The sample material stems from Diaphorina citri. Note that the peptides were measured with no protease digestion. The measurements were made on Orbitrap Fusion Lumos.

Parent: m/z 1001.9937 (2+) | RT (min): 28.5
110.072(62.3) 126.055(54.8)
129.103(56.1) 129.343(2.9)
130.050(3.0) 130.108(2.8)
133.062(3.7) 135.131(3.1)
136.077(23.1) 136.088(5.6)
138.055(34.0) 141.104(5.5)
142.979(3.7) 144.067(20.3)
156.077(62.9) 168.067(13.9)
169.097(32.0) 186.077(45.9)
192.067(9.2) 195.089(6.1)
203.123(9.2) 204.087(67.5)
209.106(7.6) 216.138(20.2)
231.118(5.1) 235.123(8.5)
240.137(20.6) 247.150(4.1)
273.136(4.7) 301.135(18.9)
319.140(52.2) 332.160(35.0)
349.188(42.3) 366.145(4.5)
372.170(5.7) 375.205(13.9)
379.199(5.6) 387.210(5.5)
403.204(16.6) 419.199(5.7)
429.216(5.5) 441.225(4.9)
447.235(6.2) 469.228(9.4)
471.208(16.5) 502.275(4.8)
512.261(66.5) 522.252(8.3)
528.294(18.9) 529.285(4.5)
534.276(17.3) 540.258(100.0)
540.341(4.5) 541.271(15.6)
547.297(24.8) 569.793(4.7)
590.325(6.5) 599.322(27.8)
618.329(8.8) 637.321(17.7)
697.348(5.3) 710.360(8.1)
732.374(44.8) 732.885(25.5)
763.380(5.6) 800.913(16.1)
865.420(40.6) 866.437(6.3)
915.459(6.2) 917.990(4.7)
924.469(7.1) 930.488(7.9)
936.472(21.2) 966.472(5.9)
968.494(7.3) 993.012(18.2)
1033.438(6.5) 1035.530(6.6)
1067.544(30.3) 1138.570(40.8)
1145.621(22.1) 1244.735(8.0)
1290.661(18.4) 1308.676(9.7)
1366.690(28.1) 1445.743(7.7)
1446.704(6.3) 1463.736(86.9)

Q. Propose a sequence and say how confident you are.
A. APAYHPPAYVAPAYSKYH, high, 99%

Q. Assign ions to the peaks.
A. 156.077 = y1; 319.140 = y2; 447.235 = y3; 534.276 = y4; 697.348 = y5; 865.420 = y7; 936.472 = y8; 1035.530 = y9; 1366.690 = y12; 1463.736 = y13; 732.374 = y13 2+; 800.913 = y14 2+; 966.472 = y17 2+; 169.097 = b2; 240.137 = b3; 403.204 = b4; 540.258 = b5; 637.321 = b6; 1067.544 = b10; 1138.570 = b11; 569.793 = b11 2+; 618.329 = b12 2+; 924.469 = b17 2+; 1445.743 = y13-H2O; 1446.704 = y13-NH3; 522.252 = b5-H2O; 915.459 = b17-H2O 2+; 141.104 = a2; 375.205 = a4; 512.261 = a5; 993.012 = parent-H2O 2+; 235.123 = internal HP; 332.160 = internal PAY; 372.170 = internal AYH; 379.199 = internal YSK; 429.216 = internal PPAY; 599.322 = internal PPAYVA; 110.072 = imm H; 136.077 = imm Y

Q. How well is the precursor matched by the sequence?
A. Calc. m/z 1001.9941, error -0.4 ppm.

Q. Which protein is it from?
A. Uncharacterized protein LOC103515362 (LOC103515362, A0A1S3DBS1), residues 162 to 179.

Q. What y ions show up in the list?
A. y1, y2, y3, y4, y5, y7, y8, y9, y12, y13, y14 and y17.